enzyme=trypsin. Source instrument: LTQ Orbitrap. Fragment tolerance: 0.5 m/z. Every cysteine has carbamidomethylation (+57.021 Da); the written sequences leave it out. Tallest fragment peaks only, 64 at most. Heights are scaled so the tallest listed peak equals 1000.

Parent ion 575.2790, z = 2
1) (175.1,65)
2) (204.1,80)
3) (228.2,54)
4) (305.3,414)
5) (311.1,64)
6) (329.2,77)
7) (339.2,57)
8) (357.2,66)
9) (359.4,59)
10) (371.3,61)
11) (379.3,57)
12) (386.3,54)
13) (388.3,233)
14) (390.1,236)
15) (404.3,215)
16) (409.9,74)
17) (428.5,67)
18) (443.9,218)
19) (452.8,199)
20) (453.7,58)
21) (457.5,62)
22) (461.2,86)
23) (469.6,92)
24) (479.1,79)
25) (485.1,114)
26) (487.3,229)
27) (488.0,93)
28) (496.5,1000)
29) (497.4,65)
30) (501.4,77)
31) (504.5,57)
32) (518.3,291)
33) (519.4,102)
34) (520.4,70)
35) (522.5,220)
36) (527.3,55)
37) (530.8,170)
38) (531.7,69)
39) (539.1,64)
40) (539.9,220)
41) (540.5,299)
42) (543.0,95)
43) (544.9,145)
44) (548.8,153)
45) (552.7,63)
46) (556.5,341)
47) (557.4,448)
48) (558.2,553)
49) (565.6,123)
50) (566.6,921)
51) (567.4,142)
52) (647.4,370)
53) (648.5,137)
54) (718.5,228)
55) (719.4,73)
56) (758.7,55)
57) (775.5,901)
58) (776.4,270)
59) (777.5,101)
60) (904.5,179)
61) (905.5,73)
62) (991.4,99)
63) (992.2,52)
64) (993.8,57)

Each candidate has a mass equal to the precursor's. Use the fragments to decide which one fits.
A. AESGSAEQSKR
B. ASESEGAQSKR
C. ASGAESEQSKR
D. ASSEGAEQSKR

Answer: D
b and y ions that find a matching peak: 8 for A, 10 for B, 8 for C and 14 for D.

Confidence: firm, 99%
Labelled peaks:
- 175.1: y1 +R
- 518.3: y4 +QSK
- 647.4: y5 +E
- 718.5: y6 +A
- 775.5: y7 +G
- 388.3: y7++
- 904.5: y8 +E
- 452.8: y8++
- 991.4: y9 +S
- 496.5: y9++
- 539.9: y10++ +S
- 501.4: y4-NH3
- 443.9: y8-H2O++
- 487.3: y9-H2O++
- 530.8: y10-H2O++
- 228.2: b3-H2O
- 357.2: b4-H2O
- 566.6: parent-H2O++
- 519.4: y4 iso1
- 648.5: y5 iso1
- 719.4: y6 iso1
- 776.4: y7 iso1
- 905.5: y8 iso1
- 992.2: y9 iso1